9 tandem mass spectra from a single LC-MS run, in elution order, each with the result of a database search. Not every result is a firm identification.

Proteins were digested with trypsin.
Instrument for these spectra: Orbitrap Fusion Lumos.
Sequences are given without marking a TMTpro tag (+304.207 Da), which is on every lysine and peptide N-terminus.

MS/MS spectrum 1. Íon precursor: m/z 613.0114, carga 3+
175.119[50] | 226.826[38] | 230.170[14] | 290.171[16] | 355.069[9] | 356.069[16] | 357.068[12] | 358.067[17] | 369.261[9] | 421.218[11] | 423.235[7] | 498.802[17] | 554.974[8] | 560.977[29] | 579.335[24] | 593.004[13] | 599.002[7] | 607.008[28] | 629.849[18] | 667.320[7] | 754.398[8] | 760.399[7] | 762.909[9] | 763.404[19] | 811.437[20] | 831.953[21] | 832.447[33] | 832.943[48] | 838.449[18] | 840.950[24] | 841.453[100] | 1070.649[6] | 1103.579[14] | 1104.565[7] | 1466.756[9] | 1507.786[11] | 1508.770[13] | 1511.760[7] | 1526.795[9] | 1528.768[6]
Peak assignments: 175.12 y1 +R, 579.34 y4 +TFR, 290.17 y4++, 421.22 y6++ +FD, 369.26 b1++ +K, 498.80 b4++ +SGD, 629.85 b6++ +FD, 831.95 b9++ +TFR, 607.01 p-H2O+++
ID: KSGDFDTFRR - 90%
PTMs: only the fixed ones
Formula: C69[13C]14H131N19[15N]4O23
Theoretical neutral mass: 1836.0139 Da
Order not shown by the fragments: S2-D4, F5-D6, T7-R9

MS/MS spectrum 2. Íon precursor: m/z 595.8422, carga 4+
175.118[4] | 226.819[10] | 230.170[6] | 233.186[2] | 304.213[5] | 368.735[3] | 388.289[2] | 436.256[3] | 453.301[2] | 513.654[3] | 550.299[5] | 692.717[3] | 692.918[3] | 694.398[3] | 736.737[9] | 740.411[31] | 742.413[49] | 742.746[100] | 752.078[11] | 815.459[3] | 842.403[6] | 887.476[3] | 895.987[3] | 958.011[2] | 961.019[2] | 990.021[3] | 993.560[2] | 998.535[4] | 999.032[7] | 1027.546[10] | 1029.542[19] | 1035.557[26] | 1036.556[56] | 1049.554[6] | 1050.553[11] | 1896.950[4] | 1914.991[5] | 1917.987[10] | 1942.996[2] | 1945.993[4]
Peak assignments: 175.12 y1 +R, 304.21 y2++ +K, 368.74 y3++ +E, 993.56 y5 +QE, 513.65 y7+++ +IK, 436.26 b1 +M, 550.30 b2 +N, 842.40 b4 +YE, 694.40 b6++ +IK, 887.48 b9++ +QEE
ID: MNYEIKQEEKR - 90%
PTMs: only the fixed ones
Formula: C86[13C]21H177N21[15N]6O30S
Theoretical neutral mass: 2379.3402 Da
Order not shown by the fragments: Y3-E4, I5-K6, Q7-E8

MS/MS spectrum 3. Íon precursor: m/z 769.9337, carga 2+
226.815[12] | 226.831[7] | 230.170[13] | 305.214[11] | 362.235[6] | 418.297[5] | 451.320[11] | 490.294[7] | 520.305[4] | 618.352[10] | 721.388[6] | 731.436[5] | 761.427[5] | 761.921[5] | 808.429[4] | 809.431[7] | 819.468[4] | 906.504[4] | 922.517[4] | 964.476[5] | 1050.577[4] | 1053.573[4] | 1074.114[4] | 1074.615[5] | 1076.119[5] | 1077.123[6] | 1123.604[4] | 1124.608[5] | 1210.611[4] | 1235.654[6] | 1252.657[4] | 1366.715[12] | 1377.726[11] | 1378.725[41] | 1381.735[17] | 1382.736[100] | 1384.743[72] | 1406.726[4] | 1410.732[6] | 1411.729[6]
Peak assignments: 808.43 y7, 362.24 b1 +G, 490.29 b2 +Q, 618.35 b3 +Q, 731.44 b4 +L, 1123.60 b8, 761.43 p-NH3++, 305.21 whole tag, 1124.61 b8 13C
ID: GQQLSSFAQLR - 90%
PTMs: only the fixed ones
Formula: C61[13C]7H112N18[15N]2O20
Theoretical neutral mass: 1537.8537 Da
Order not shown by the fragments: S5-A8, Q9-R11

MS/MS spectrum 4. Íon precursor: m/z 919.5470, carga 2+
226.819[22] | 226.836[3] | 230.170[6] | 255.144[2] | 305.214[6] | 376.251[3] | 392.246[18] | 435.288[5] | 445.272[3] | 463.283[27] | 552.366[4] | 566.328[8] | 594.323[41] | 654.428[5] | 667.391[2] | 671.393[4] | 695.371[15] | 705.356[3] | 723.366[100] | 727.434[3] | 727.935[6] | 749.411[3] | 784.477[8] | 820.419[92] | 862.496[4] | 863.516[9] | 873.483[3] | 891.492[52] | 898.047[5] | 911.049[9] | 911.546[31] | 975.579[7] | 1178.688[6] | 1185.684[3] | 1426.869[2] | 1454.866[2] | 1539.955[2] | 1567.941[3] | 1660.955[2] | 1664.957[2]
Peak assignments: 552.37 y2 +TK, 667.39 y3 +D, 863.52 y5 +PV, 376.25 b1 +A, 749.41 b5, 862.50 b6 +I, 975.58 b7 +I, 305.21 whole tag
ID: AASQSIIPVDTK - 75% or ASAQSIIPVDTK - 15%

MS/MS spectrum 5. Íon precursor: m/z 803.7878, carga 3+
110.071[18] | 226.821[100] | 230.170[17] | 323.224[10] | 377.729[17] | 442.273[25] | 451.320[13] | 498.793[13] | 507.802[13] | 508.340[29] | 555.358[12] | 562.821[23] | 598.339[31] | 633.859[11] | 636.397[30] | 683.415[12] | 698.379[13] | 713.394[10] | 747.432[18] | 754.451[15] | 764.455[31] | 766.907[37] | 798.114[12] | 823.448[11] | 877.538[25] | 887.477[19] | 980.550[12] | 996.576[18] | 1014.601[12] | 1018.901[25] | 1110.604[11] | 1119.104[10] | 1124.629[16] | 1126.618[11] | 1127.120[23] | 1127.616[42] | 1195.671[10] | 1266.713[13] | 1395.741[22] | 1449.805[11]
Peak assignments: 451.32 y1 +K, 508.34 y2 +G, 636.40 y3 +Q, 764.46 y4 +Q, 877.54 y5 +L, 1014.60 y6 +H, 507.80 y6++, 442.27 b1 +H, 555.36 b2 +L, 683.42 b3 +Q, 754.45 b4 +A, 377.73 b4++, 996.58 b6 +LE, 498.79 b6++, 1124.63 b7 +Q, 562.82 b7++, 1195.67 b8 +A, 598.34 b8++, 1266.71 b9 +A, 633.86 b9++, 1395.74 b10 +E, 698.38 b10++, 766.91 b11++ +H, 823.45 b12++ +L, 887.48 b13++ +Q, 747.43 y4-NH3, 1126.62 y7-NH3, 798.11 p-NH3+++, 110.07 H immonium
ID: HLQALEQAAEHLQQGK - 99%
PTMs: only the fixed ones
Formula: C93[13C]14H175N27[15N]4O31
Theoretical neutral mass: 2408.3421 Da
Order not shown by the fragments: L5-E6

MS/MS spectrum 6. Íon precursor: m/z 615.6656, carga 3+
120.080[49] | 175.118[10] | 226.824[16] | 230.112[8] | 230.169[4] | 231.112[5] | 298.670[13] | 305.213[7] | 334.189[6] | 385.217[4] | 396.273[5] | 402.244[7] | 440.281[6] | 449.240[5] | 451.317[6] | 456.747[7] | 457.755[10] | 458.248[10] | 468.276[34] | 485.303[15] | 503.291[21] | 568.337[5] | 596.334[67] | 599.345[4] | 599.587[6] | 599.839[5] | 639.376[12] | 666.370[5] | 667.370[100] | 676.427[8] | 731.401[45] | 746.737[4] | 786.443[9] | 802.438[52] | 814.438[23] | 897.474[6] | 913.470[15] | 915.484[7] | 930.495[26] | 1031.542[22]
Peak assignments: 175.12 y1 +R, 402.24 y3 +NL, 503.29 y4 +T, 731.40 y6 +DL, 802.44 y7 +A, 930.50 y8 +Q, 1031.54 y9 +T, 468.28 b1 +Y, 596.33 b2 +Q, 667.37 b3 +A, 814.44 b4 +F, 915.48 b5 +T, 385.22 y3-NH3, 599.35 y5-NH3, 913.47 y8-NH3, 456.75 y8-H2O++, 897.47 b5-H2O, 440.28 a1, 568.34 a2, 639.38 a3, 786.44 a4, 230.11 int(TQ), 120.08 F immonium, 305.21 whole tag
ID: YQAFTQADLTNLR - 99%
PTMs: only the fixed ones
Formula: C76[13C]7H130N20[15N]2O25
Theoretical neutral mass: 1843.9753 Da
Order not shown by the fragments: D8-L9, N11-L12

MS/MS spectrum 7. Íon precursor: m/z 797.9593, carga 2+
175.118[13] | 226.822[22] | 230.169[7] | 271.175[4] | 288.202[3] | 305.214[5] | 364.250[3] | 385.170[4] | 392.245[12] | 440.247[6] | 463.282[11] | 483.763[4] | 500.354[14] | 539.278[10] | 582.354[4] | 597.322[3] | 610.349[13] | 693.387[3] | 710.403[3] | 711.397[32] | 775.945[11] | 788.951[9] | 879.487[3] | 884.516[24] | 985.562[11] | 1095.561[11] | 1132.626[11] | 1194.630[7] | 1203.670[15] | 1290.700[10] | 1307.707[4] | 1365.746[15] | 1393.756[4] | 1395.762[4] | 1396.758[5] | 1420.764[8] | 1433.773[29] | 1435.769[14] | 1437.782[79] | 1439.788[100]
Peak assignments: 175.12 y1 +R, 288.20 y2 +L, 500.35 y4 +VL, 884.52 y8, 985.56 y9 +T, 1132.63 y10 +F, 1203.67 y11 +A, 392.25 b1 +S, 463.28 b2 +A, 610.35 b3 +F, 711.40 b4 +T, 879.49 b6 +PA, 1095.56 b8 +SE, 1194.63 b9 +V, 1307.71 b10 +L, 271.18 y2-NH3, 693.39 b4-H2O, 364.25 a1, 582.35 a3, 788.95 p-H2O++, 385.17 int(PASE), 597.32 int(PASEVL), 305.21 whole tag
ID: SAFTPASEVLLR - 99%
PTMs: only the fixed ones
Formula: C66[13C]7H120N16[15N]2O21
Theoretical neutral mass: 1593.9051 Da
Order not shown by the fragments: P5-A6, S7-E8

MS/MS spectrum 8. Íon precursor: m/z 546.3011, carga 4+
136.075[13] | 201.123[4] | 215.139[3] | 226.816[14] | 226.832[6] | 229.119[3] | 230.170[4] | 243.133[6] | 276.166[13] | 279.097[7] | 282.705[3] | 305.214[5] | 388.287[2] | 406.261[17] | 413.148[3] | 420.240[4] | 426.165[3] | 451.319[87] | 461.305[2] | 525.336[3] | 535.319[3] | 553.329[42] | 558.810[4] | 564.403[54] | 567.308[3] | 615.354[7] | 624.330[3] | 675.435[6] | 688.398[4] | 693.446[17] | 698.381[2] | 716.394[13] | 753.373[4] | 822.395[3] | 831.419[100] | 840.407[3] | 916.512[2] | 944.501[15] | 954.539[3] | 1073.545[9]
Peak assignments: 276.17 y2 +TR, 698.38 y6, 558.81 y9++ +VYR, 615.35 y10++ +L, 420.24 b1 +D, 567.31 b2 +F, 624.33 b3 +G, 753.37 b4 +E, 840.41 b5 +S, 822.40 b5-H2O, 136.08 Y immonium, 305.21 whole tag
ID: DFGESLLVYRPPIDTR - 90%
PTMs: only the fixed ones
Formula: C93[13C]7H157N23[15N]2O29
Theoretical neutral mass: 2181.1755 Da
Order not shown by the fragments: V8-R10, P11-D14, T15-R16
Probable co-eluting peptide: TFYDLELK/3 at m/z 546.32, with 451.32 y1, 553.33 b2, 564.40 y2, 693.45 y3, 716.39 b3, 831.42 b4, 944.50 b5, 1073.55 b6

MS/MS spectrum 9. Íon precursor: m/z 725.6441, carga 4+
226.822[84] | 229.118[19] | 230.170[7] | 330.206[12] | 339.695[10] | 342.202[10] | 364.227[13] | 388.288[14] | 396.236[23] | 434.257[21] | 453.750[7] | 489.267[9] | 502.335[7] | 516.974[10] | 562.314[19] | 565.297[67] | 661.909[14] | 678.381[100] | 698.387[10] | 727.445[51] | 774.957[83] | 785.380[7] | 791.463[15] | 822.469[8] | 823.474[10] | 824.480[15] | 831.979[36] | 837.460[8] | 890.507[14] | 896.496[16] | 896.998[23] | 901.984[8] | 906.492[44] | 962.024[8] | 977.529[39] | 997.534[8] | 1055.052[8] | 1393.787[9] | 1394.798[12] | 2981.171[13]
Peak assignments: 502.34 y4, 727.45 y6 +PQ, 364.23 y6++, 890.51 y7 +Y, 661.91 y8++ +K, 774.96 y10++ +PE, 516.97 y10+++, 831.98 y11++ +N, 896.50 y12++ +E, 962.02 y13++ +M, 997.53 y14++ +A, 1055.05 y15++ +D, 434.26 b1 +E, 565.30 b2 +M, 678.38 b3 +L, 791.46 b4 +L, 906.49 b5 +D, 977.53 b6 +A, 229.12 int(LD), 342.20 int(LLD), 822.47 int(PEKY), 897.00 y12++ 13C
ID: EMLLDAMENPEKYPQLTIR - 99%
PTMs: only the fixed ones
Formula: C116[13C]14H213N27[15N]4O38S2
Theoretical neutral mass: 2898.5480 Da
Order not shown by the fragments: P10-E11, P14-Q15, L16-R19